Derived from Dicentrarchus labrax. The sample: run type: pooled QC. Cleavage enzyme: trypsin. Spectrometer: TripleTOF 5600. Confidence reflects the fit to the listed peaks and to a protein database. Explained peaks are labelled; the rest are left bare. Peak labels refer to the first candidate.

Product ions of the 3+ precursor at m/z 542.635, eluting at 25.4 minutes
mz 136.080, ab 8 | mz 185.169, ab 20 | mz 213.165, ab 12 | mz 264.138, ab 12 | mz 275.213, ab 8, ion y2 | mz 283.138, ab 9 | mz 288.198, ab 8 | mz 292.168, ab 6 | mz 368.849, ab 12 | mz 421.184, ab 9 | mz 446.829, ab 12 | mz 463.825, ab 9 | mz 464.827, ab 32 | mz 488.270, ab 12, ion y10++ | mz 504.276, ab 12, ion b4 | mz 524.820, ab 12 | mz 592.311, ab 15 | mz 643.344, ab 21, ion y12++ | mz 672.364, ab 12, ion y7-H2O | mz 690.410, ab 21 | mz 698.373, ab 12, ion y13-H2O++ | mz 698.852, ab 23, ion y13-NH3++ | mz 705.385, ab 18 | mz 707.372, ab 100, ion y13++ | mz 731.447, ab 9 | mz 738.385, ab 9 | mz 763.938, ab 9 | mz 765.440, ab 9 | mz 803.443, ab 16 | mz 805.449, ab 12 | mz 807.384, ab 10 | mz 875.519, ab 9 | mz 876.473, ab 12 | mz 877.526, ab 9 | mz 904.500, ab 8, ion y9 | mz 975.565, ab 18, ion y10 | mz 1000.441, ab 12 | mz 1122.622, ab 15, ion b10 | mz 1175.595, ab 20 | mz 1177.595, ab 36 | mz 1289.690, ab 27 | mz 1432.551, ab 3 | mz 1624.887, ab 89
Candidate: VIQYFATISVGGDKK
Reliability: confident, 99%
Alternative assignments: -
Modified residues: none
Backbone bonds with an ion: 7 of 14
Measured neutral mass: 1624.883 Da
Order taken from the database: V1-I2, T7-V10, G11-D13